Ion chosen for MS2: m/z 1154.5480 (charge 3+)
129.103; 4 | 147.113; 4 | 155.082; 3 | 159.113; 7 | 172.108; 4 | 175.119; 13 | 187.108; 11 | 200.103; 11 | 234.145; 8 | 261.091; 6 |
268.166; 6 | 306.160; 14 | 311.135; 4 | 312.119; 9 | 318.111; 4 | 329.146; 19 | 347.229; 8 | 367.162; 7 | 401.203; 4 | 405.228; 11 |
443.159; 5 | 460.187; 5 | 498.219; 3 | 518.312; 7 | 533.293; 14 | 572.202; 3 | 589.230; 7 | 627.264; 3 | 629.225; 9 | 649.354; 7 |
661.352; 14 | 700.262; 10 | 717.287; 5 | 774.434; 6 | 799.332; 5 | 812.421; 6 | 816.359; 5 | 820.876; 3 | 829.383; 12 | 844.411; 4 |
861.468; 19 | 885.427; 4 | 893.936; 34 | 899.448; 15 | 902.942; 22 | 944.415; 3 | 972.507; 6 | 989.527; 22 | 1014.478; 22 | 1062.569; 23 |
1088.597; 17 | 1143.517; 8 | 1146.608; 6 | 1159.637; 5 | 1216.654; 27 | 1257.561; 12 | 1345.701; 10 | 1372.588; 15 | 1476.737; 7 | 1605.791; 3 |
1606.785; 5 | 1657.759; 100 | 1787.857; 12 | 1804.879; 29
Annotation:
175.12: y1 +R
306.16: y2 +M
405.23: y3 +V
518.31: y4 +L
649.35: y5 +M
812.42: y6 +Y
899.45: y7 +S
1014.48: y8 +D
1143.52: y9 +E
1257.56: y10 +N
1372.59: y11 +D
1657.76: y14 +VSV
829.38: y14^2
1804.88: b15
902.94: b15^2
820.88: y14-NH3^2
893.94: b15-H2O^2
159.11: VS-CO internal
187.11: VS internal
329.15: VDN internal
401.20: VSVD internal
ID: C(cam)HGNTLLPQFLGM(ox)YRVSVDNEDSYMLVMR (high)
Modifications: carbamidomethylation on C1 and oxidation on M13 | Mass error: +5.4 ppm | Share of listed intensity explained: 52% | Bonds covered: 12 of 28 | Neutral mass: 3460.622 Da

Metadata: Species: Homo sapiens. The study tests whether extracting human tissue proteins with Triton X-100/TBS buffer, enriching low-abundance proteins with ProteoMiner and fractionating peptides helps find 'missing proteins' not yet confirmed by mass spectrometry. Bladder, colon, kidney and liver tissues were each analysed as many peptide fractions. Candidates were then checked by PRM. Conditions of this sample: material: bladder tissue; method: LC-MS/MS, Q Exactive HF. Protein cleavage by trypsin. The experiment used HCD for fragmentation.